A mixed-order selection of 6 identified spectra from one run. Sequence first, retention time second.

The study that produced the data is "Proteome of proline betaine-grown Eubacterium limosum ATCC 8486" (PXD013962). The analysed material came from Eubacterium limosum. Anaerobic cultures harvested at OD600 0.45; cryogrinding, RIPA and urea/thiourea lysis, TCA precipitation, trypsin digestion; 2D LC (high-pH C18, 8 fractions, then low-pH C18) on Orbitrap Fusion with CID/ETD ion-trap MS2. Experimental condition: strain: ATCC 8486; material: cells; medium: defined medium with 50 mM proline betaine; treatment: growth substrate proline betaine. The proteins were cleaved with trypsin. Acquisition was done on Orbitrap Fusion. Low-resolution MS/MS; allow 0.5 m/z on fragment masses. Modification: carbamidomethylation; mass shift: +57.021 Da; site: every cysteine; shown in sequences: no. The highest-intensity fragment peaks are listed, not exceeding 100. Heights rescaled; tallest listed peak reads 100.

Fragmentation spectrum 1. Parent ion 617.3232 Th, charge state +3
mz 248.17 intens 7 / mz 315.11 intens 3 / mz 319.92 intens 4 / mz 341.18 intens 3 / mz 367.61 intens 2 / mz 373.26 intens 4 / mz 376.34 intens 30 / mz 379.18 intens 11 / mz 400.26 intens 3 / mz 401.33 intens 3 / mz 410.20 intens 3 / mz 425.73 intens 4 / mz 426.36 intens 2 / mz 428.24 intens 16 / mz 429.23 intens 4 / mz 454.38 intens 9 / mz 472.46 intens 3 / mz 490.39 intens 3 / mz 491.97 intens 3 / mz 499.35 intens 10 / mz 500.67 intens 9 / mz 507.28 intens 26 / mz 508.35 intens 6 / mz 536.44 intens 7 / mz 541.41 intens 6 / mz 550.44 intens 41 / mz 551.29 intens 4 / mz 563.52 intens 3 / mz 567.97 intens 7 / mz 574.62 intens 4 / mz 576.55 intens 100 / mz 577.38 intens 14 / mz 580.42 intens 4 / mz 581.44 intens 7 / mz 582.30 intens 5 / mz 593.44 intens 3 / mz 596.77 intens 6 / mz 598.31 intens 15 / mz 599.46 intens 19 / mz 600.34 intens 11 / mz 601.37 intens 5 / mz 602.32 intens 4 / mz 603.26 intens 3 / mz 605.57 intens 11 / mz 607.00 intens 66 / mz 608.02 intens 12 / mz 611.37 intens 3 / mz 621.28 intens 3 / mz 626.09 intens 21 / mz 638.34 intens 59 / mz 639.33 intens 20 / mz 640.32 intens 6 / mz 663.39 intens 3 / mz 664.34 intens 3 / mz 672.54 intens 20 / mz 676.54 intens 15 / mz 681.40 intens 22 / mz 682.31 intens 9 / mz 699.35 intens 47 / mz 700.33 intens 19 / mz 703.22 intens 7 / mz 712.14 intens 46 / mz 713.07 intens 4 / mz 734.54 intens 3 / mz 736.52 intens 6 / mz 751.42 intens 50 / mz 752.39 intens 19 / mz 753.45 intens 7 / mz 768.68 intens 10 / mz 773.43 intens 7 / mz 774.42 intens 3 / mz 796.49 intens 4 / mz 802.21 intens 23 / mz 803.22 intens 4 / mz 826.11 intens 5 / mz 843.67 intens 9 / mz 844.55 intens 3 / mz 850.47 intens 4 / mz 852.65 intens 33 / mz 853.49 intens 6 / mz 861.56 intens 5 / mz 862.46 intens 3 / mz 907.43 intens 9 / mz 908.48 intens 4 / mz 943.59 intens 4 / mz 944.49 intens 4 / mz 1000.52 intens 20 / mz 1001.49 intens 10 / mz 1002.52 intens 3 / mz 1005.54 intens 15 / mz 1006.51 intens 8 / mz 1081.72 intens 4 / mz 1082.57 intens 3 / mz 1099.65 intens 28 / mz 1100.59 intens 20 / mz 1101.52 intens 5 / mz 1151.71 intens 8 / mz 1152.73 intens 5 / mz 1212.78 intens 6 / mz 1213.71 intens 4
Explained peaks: {"248.17": "y2", "315.11": "b4", "376.34": "y6++", "379.18": "y3", "410.20": "b5-H2O", "428.24": "b5", "429.23": "b5 isotope", "454.38": "y8++", "499.35": "b6", "500.67": "b11++", "507.28": "y4", "508.35": "y4 isotope", "550.44": "b12++", "576.55": "y10++", "607.00": "b13++", "621.28": "y5-NH3", "626.09": "y11++", "638.34": "y5", "639.33": "y5 isotope", "672.54": "b14++", "676.54": "y12++", "681.40": "b8-H2O", "682.31": "b8-H2O isotope", "699.35": "b8", "700.33": "b8 isotope", "712.14": "y13++", "751.42": "y6", "752.39": "y6 isotope", "768.68": "y14++", "796.49": "b9", "802.21": "b16++", "826.11": "y15++", "843.67": "b17-H2O++", "850.47": "y7", "852.65": "b17++", "861.56": "y16++", "907.43": "y8", "908.48": "y8 isotope", "943.59": "b10", "1000.52": "b11", "1001.49": "b11 isotope", "1099.65": "b12", "1100.59": "b12 isotope", "1151.71": "y10", "1152.73": "y10 isotope", "1212.78": "b13", "1213.71": "b13 isotope"}
Leading candidate: AGADIATVPFGVIMQMTK
Confidence: 99%
RT (min): 39.2

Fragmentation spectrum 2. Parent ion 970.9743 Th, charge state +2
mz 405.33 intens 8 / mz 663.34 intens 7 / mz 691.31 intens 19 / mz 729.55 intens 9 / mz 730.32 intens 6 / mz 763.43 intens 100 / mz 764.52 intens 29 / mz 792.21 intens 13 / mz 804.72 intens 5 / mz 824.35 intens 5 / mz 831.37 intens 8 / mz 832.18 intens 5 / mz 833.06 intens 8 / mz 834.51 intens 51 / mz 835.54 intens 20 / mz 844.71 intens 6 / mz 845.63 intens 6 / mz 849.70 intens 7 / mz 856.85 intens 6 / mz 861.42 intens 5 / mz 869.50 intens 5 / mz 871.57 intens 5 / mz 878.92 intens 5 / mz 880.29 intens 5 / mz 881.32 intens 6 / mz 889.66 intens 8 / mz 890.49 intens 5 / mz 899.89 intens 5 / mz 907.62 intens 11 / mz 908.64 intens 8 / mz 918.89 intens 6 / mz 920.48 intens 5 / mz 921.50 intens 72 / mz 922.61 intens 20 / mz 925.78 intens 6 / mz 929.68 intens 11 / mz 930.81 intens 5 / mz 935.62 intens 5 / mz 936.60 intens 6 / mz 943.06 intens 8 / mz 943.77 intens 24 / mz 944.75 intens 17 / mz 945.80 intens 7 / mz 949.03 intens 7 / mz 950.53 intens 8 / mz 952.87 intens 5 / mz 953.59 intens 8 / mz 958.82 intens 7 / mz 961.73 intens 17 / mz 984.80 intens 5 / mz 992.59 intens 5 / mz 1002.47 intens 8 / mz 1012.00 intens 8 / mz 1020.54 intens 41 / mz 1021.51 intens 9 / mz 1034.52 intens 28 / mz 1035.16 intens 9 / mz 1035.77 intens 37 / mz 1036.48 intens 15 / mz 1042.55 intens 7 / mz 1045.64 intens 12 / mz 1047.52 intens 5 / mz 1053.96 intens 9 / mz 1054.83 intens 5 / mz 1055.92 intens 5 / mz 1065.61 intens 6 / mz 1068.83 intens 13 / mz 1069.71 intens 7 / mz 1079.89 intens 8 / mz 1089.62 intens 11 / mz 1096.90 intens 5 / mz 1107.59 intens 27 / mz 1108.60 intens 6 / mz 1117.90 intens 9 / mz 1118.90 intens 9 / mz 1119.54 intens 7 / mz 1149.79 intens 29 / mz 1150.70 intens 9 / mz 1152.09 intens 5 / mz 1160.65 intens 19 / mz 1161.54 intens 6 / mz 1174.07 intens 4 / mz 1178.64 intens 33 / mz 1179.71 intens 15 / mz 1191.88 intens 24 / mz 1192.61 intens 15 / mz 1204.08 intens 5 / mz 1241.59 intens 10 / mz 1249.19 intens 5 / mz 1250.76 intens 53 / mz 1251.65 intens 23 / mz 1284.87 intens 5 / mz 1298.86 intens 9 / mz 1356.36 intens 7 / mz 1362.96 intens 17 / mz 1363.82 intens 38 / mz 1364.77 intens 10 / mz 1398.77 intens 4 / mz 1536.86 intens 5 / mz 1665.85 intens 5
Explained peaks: {"405.33": "y3", "663.34": "a6", "691.31": "b6", "763.43": "y6", "764.52": "y6 isotope", "833.06": "y15++", "834.51": "y7", "835.54": "y7 isotope", "907.62": "b8", "908.64": "b8 isotope", "921.50": "y8", "922.61": "y8 isotope", "992.59": "a9", "1002.47": "b9-H2O", "1020.54": "b9", "1021.51": "b9 isotope", "1034.52": "y9", "1089.62": "b10-H2O", "1107.59": "b10", "1108.60": "b10 isotope", "1160.65": "b11-H2O", "1161.54": "b11-H2O isotope", "1178.64": "b11", "1179.71": "b11 isotope", "1250.76": "y11", "1251.65": "y11 isotope", "1363.82": "y12", "1364.77": "y12 isotope", "1536.86": "b14", "1665.85": "b15"}
Leading candidate: FEMGLITDISAPNFETR
Confidence: 99%
RT (min): 36.4

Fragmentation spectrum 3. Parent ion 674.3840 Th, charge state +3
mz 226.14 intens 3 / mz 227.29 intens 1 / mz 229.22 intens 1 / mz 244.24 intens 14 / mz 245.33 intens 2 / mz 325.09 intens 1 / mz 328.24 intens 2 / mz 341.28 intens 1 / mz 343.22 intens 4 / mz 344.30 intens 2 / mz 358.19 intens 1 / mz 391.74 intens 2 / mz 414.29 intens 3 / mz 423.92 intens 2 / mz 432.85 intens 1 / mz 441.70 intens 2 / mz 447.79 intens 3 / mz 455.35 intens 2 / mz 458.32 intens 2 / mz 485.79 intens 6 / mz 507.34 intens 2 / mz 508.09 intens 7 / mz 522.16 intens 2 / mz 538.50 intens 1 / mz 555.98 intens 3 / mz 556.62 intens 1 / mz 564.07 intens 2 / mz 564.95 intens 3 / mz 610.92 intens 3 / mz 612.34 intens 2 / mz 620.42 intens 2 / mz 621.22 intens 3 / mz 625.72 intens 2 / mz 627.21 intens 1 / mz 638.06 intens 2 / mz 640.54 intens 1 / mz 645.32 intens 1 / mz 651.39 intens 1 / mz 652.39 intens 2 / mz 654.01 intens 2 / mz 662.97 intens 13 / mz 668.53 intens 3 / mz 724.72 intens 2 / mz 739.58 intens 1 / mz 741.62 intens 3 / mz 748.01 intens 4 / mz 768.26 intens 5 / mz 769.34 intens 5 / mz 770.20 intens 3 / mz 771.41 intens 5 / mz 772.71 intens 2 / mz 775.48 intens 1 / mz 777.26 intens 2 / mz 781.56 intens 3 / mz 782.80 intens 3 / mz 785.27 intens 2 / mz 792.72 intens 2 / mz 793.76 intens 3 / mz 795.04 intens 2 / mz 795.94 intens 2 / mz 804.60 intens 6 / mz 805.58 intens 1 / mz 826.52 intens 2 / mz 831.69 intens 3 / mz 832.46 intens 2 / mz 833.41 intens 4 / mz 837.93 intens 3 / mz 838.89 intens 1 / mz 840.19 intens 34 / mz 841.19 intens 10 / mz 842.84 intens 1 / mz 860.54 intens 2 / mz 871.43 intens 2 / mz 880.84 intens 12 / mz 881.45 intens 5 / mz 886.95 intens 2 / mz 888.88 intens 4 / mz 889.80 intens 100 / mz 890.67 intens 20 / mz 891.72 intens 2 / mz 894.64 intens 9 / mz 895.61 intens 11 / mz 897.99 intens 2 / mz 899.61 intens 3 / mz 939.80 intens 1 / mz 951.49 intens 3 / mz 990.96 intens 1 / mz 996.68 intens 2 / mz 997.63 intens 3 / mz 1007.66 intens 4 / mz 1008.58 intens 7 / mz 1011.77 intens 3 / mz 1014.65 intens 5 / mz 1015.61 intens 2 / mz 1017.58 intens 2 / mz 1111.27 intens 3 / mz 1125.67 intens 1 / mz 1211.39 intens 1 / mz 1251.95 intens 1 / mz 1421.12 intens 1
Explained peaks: {"244.24": "y2", "343.22": "y3", "414.29": "y4", "508.09": "y10++", "741.62": "y14++", "771.41": "y8", "781.56": "b7", "804.60": "b15++", "840.19": "b16++", "880.84": "b17-H2O++", "889.80": "b17++", "894.64": "b8", "899.61": "y9", "1007.66": "b9", "1014.65": "y10", "1015.61": "y10 isotope"}
Leading candidate: LLNQAQLLLDQTNAAAVPK
Confidence: 99%
RT (min): 32.0

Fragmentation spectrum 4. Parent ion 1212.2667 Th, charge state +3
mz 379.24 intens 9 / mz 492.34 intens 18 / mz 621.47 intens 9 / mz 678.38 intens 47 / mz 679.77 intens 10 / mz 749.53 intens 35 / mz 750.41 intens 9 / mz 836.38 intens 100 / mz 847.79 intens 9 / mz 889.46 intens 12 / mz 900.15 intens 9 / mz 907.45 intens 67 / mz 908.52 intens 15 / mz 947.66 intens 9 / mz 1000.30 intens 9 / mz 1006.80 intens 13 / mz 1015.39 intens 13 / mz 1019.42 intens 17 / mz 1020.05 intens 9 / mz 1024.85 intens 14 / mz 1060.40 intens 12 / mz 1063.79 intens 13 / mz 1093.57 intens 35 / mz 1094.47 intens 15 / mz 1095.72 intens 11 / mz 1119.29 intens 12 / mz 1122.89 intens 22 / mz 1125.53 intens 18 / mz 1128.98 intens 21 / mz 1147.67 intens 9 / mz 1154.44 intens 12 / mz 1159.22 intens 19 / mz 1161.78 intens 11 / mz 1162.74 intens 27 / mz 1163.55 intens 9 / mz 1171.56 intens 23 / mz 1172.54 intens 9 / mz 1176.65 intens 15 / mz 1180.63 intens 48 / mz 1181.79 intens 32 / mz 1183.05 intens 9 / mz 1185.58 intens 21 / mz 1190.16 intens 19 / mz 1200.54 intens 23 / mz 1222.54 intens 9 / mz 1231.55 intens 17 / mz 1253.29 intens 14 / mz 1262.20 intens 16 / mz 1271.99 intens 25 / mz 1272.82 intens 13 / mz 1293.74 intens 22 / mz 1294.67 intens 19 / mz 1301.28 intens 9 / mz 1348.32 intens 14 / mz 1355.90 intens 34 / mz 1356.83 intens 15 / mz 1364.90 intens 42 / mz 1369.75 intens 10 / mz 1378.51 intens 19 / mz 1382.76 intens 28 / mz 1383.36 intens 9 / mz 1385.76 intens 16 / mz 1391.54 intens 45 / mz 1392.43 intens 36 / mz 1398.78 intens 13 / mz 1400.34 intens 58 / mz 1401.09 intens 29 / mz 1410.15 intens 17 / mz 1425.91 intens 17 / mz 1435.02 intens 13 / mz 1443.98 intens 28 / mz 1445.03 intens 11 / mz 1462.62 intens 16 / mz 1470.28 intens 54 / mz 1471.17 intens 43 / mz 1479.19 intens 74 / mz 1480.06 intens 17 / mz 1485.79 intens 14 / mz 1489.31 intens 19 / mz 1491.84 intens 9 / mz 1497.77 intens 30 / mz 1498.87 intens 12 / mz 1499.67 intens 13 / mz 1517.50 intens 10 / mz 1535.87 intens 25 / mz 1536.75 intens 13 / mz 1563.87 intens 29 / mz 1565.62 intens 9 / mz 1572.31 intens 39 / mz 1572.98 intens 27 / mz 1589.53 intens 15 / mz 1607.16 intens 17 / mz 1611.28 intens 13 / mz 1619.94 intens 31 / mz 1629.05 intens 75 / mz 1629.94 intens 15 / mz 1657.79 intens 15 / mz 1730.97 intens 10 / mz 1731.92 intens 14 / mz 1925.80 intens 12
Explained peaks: {"379.24": "y3", "492.34": "y4", "621.47": "y5", "678.38": "y6", "749.53": "y7 or b14++", "836.38": "y8", "889.46": "y9-H2O", "907.45": "y9", "908.52": "y9 isotope", "1093.57": "y10", "1094.47": "y10 isotope", "1119.29": "y22++", "1162.74": "b23-H2O++", "1171.56": "b23++", "1180.63": "y11", "1181.79": "y11 isotope", "1271.99": "b25++", "1293.74": "y12", "1294.67": "y12 isotope", "1355.90": "b26-H2O++", "1364.90": "b26++", "1398.78": "b13", "1400.34": "b27++", "1443.98": "b28++", "1470.28": "b29-H2O++", "1479.19": "b29++", "1497.77": "b14", "1498.87": "b14 isotope", "1535.87": "y15", "1536.75": "y15 isotope", "1572.31": "b31++", "1619.94": "b32-H2O++", "1629.05": "b32++", "1657.79": "b33++", "1730.97": "b34++"}
Leading candidate: GQAHIQSSFNNTIVTITDTAGNALSWASAGELGFR
Confidence: 99%
RT (min): 42.2

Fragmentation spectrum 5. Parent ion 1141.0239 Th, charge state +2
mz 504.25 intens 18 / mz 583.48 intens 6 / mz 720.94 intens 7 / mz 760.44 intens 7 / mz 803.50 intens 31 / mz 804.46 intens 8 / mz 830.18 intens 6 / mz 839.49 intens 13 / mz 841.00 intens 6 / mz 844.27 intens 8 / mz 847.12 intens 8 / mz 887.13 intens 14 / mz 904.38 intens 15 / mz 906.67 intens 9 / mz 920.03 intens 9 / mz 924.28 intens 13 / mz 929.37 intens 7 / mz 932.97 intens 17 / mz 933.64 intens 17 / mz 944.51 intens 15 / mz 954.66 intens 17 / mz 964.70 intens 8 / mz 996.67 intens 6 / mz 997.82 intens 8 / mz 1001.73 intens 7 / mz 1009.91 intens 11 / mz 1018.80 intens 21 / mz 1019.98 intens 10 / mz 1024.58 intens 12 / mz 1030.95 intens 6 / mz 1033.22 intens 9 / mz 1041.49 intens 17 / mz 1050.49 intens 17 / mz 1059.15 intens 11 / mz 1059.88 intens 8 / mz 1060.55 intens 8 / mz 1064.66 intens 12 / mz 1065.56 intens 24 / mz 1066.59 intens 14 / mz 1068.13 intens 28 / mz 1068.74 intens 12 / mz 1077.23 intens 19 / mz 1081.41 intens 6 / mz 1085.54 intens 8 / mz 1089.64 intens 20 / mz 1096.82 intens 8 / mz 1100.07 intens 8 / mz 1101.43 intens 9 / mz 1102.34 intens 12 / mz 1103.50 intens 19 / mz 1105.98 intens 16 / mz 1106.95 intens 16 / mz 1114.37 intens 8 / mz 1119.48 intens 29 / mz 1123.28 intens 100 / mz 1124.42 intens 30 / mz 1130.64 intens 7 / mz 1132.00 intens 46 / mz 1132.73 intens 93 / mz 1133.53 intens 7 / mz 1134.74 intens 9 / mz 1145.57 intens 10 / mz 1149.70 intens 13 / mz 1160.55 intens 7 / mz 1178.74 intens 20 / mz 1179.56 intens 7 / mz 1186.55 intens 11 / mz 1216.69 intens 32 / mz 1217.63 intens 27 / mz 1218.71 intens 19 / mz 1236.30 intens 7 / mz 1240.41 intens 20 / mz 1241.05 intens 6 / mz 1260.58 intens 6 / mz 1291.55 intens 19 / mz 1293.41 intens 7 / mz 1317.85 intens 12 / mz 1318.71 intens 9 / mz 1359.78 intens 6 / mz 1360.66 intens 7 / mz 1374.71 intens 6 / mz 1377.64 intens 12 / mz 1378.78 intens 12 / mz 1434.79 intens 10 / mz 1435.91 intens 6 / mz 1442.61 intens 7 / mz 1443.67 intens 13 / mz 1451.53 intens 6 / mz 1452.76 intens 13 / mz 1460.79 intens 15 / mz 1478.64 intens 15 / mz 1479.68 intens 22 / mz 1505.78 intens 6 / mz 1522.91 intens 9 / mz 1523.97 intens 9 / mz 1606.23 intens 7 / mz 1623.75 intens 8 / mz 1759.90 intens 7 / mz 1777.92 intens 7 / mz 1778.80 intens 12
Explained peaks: {"504.25": "y4", "803.50": "y7", "804.46": "y7 isotope", "904.38": "y8", "932.97": "y17++", "1033.22": "y19++", "1041.49": "y9", "1085.54": "b11-H2O", "1103.50": "b11", "1132.00": "parent-H2O++", "1160.55": "y10-H2O", "1178.74": "y10", "1179.56": "y10 isotope", "1240.41": "b12", "1291.55": "y11", "1359.78": "b13-H2O", "1377.64": "b13", "1378.78": "b13 isotope", "1451.53": "y12", "1460.79": "b14-H2O", "1478.64": "b14", "1505.78": "y13-NH3", "1522.91": "y13", "1523.97": "y13 isotope", "1623.75": "y14", "1759.90": "b17-H2O", "1777.92": "b17"}
Leading candidate: ESAEGLATACLHHTPSDEEVK
Confidence: 99%
RT (min): 23.4

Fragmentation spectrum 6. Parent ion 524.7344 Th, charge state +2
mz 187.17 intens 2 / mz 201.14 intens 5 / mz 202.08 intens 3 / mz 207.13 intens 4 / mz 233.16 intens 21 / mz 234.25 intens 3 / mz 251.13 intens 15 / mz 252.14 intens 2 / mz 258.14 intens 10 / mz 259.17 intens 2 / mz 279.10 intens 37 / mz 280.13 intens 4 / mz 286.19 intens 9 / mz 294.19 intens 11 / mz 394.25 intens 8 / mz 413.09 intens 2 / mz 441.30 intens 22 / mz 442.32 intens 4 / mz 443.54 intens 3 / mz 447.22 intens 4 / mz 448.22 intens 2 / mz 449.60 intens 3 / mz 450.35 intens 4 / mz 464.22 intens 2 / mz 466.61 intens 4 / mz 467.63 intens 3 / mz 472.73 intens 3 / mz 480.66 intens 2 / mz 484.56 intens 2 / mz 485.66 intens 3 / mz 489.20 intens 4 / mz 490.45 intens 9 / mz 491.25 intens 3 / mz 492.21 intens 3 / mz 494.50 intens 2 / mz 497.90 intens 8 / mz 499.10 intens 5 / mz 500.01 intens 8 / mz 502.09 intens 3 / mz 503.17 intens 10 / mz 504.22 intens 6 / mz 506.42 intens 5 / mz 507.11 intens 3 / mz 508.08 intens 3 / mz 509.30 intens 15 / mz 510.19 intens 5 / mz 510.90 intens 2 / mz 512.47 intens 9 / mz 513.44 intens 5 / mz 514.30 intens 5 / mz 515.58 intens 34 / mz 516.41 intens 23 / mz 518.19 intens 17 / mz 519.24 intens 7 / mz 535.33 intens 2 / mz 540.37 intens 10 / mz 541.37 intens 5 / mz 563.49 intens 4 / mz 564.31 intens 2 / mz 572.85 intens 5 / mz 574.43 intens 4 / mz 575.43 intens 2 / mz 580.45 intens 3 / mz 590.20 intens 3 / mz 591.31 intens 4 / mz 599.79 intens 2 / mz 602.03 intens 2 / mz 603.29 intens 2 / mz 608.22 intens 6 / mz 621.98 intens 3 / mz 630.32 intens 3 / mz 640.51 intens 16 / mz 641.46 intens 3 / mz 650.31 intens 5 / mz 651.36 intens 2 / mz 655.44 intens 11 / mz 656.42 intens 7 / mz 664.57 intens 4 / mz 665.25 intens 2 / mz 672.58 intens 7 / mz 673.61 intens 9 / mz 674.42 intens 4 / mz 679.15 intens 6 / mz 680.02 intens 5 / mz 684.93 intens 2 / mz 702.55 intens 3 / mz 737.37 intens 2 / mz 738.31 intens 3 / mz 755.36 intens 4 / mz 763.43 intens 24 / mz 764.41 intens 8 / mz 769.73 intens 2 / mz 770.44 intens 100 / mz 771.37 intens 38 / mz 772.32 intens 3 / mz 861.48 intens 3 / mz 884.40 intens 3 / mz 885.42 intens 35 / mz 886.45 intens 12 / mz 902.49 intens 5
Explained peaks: {"251.13": "a2", "279.10": "b2", "294.19": "y2", "394.25": "b3", "441.30": "y3", "442.32": "y3 isotope", "509.30": "b4", "510.19": "b4 isotope", "515.58": "parent-H2O++", "540.37": "y4", "541.37": "y4 isotope", "608.22": "b5", "655.44": "y5", "737.37": "b6-H2O", "755.36": "b6", "770.44": "y6", "771.37": "y6 isotope", "884.40": "b7-H2O", "885.42": "y7", "886.45": "y7 isotope", "902.49": "b7"}
Leading candidate: YDDDVFFK
Confidence: 99%
RT (min): 28.8